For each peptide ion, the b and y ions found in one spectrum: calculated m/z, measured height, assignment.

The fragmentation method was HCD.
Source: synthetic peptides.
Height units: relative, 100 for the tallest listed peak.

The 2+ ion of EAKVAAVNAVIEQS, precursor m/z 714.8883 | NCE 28
106.050 7 y1
201.087 3 b2
234.108 94 y2
329.182 10 b3
363.151 45 y3
392.222 27 b8++
427.740 97 b9++
428.250 42 b4
476.235 28 y4
477.274 62 b10++
499.287 25 b5
533.816 22 b11++
570.325 20 b6
575.304 5 y5
598.338 11 b12++
646.341 3 y6
669.393 37 b7
760.384 7 y7
783.436 16 b8
854.473 61 b9
953.541 100 b10
1066.625 50 b11
1195.668 34 b12

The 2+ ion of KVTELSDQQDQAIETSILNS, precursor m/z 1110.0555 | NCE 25
220.093 30 y2
329.218 16 b3
333.177 51 y3
446.261 16 y4
533.293 40 y5
571.345 47 b5
634.341 21 y6
672.326 70 b12++
728.868 63 b13++
763.383 56 y7
793.389 100 b14++
843.913 58 b15++
876.467 28 y8
887.429 60 b16++
901.463 21 b8
943.971 40 b17++
1000.513 79 b18++
1029.521 49 b9
1057.534 42 b19++
1343.644 42 b12
1456.728 37 b13

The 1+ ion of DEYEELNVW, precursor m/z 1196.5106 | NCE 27
205.097 4 y1
245.077 22 b2
304.166 7 y2
408.140 31 b3
531.293 4 y4
537.183 45 b4
666.225 76 b5
779.309 53 b6
893.352 29 b7
992.421 100 b8

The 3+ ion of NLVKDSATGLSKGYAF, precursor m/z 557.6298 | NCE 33
166.086 100 y1
228.134 42 b2
237.123 22 y2
327.203 24 b3
329.182 1 b6++
393.213 1 y7++
457.208 1 y4
570.325 6 b5
585.303 15 y5
636.351 4 b13++
657.357 7 b6
672.335 49 y6
672.843 7 y13++
717.883 2 b14++
722.378 11 y14++
728.394 12 b7
753.402 2 b15++
785.419 10 y7
829.441 2 b8
842.441 22 y8
886.463 8 b9
943.488 6 y9
999.547 3 b10
1086.579 2 b11
1216.584 3 y12

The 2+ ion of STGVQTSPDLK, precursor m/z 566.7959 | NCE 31
147.113 39 y1
189.087 41 b2
246.108 44 b3
260.197 54 y2
280.158 2 y5++
345.177 23 b4
375.224 3 y3
394.711 10 y7++
444.245 4 y8++
472.277 63 y4
472.756 1 y9++
523.280 7 y10++
559.309 46 y5
574.283 2 b6
660.356 92 y6
788.415 100 y7
887.483 13 y8
944.505 71 y9
986.479 4 b10

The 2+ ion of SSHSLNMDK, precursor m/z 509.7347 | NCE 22
147.113 7 y1
175.071 3 b2
262.140 6 y2
312.130 13 b3
399.162 6 b4
422.703 100 y7++
466.219 10 y8++
507.223 4 y4
512.246 2 b5
620.307 6 y5
626.289 4 b6
707.339 32 y6
757.330 4 b7
844.398 6 y7
872.357 12 b8

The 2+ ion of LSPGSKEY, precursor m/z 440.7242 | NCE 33
182.081 13 y1
201.123 15 b2
340.666 100 y6++
384.182 7 y7++
439.219 6 y3
526.251 6 y4
583.272 26 y5
680.325 30 y6
767.357 4 y7